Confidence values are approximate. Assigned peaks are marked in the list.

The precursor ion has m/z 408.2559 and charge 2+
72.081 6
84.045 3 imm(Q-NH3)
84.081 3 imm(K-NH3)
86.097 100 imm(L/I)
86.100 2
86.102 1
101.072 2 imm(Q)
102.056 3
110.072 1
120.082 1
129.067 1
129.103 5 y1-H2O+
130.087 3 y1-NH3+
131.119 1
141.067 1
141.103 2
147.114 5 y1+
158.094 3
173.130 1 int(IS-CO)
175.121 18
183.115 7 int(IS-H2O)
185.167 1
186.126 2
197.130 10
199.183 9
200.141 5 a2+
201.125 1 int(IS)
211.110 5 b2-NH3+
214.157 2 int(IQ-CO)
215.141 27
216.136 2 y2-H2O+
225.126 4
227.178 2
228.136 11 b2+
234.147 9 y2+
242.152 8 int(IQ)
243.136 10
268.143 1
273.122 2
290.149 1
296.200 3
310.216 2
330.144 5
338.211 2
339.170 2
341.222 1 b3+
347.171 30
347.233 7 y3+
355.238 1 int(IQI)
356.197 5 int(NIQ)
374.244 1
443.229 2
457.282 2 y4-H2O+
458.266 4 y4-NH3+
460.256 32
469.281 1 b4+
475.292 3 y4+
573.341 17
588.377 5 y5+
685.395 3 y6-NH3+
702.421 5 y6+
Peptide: LNIQISK
Assignment confidence: 0.99
PTMs: none
Chemical formula: C36H66N10O11
Calculated mass: 814.4913 Da
Error: +7.3 ppm
Matched intensity: 50%
Taxon: Saccharomyces cerevisiae

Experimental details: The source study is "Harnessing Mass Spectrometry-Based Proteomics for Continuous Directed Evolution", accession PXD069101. The biological source of the sample is Saccharomyces cerevisiae. Sample conditions: method: nano C18 LC, Orbitrap Fusion DDA, label-free. The proteins had been digested by trypsin. Tandem mass spectra were obtained by HCD.